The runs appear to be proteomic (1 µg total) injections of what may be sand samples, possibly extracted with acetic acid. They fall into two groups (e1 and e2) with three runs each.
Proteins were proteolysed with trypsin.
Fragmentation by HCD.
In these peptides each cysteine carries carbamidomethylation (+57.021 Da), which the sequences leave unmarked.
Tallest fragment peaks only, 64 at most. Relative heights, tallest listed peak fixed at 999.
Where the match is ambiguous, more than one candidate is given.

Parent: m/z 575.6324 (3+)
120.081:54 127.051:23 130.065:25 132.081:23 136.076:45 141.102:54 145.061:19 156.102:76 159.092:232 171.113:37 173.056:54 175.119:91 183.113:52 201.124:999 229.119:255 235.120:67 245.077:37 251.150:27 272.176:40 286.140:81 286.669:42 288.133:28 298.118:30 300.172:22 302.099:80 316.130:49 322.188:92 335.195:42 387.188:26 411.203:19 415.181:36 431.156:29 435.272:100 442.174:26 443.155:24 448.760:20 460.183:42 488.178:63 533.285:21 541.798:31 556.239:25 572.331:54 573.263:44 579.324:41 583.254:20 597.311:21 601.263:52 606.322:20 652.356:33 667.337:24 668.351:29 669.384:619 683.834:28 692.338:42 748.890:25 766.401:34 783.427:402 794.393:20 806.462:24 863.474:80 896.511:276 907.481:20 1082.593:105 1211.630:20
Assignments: {"y1": 175.119, "y2": 322.188, "y3": 435.272, "y4": 572.331, "y4^2": 286.669, "y5": 669.384, "y5^2": 335.195, "y6": 783.427, "y7": 896.511, "y7^2": 448.760, "y8": 1082.593, "y8^2": 541.798, "y9": 1211.630, "y9^2": 606.322, "y11^2": 692.338, "y12^2": 748.890, "b2": 229.119, "y5-NH3": 652.356, "y6-NH3": 766.401, "y8-NH3^2": 533.285, "y9-H2O^2": 597.311, "y11-NH3^2": 683.834, "a2": 201.124, "internal GD-CO": 145.061, "internal LG": 171.113, "internal GD": 173.056, "internal PH": 235.120, "internal DE": 245.077, "internal HL": 251.150, "internal WL-CO": 272.176, "internal LGD": 286.140, "internal EW-CO": 288.133, "internal EW-H2O": 298.118, "internal WL": 300.172, "internal GDE": 302.099, "internal EW": 316.130, "internal LGDE": 415.181, "internal DEW": 431.156, "internal GDEW": 488.178, "immonium F": 120.081, "immonium W": 159.092}
Interpretation: DILGDEWLNPHLFR (99%)
Modifications: none | Molecular formula: C80H117N21O22 | Theoretical neutral mass: 1723.8682 Da | Mass error: +4.1 ppm | Backbone bonds with an ion: 11 of 13 | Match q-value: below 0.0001 | Observed mass: 1723.875 Da | Stretches of unproven order: D1-I2, G4-D5